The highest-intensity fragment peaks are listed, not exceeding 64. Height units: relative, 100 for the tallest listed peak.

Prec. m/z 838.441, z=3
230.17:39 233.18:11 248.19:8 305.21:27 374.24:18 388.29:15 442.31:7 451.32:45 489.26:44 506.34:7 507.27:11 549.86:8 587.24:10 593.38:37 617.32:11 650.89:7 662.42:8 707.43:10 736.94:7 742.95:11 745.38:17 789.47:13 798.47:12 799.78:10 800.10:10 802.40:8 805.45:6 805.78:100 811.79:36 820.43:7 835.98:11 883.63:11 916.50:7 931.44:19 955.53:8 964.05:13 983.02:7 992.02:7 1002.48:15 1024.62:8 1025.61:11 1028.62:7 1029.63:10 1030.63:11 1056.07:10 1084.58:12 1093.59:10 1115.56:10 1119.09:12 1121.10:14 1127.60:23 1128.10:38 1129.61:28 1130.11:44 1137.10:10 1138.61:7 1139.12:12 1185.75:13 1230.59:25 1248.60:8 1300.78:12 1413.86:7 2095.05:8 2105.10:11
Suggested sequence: [TMTpro]-S[Phospho]DQQGEALDSSQK[TMTpro]K[TMTpro], probability 0.99
Modifications: a TMTpro tag on the N-terminus, phosphorylation on S1, a TMTpro tag on K13 and a TMTpro tag on K14 | Calculated mass: 2512.2992 Da | Bonds covered: 10 of 13 | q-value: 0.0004 | Protein match: Leucine-rich repeat flightless-interacting protein 1 (LRRFIP1, Q32MZ4) | Neutral mass: 2512.301 Da
Explained peaks: 451.32 [y1]; 883.63 [y2]; 442.31 [y2++]; 506.34 [y3++]; 549.86 [y4++]; 1185.75 [y5]; 593.38 [y5++]; 1300.78 [y6]; 650.89 [y6++]; 1413.86 [y7]; 707.43 [y7++]; 742.95 [y8++]; 835.98 [y10++]; 964.05 [y12++]; 587.24 [b2]; 798.47 [y9-H2O++]; 955.53 [y12-NH3++]; 489.26 [b2-H3PO4]; 617.32 [b3-H3PO4]; 745.38 [b4-H3PO4]; 802.40 [b5-H3PO4]; 931.44 [b6-H3PO4]; 1002.48 [b7-H3PO4]; 1115.56 [b8-H3PO4]; 1230.59 [b9-H3PO4]; 983.02 [b13-H3PO4++]; 805.78 [prec-H3PO4+++]; 305.21 [tag ion]

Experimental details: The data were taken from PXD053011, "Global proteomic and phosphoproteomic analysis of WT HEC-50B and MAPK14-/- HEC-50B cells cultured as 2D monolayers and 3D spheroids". The analysed material came from Homo sapiens. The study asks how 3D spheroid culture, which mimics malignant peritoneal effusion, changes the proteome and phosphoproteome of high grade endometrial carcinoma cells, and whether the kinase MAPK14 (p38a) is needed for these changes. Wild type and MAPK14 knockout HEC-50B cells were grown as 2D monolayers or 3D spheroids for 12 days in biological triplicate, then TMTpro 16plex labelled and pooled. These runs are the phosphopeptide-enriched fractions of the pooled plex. Sample details: strain: HEC-50B; material: cells; time: 12 days culture; extract: phosphopeptides (Fe-NTA enrichment); mixed conditions: wild type and MAPK14 knockout, 2D monolayer and 3D spheroid; fraction: 2. The protease here was trypsin. The instrument in this experiment was Orbitrap Exploris 480; ions were fragmented by HCD.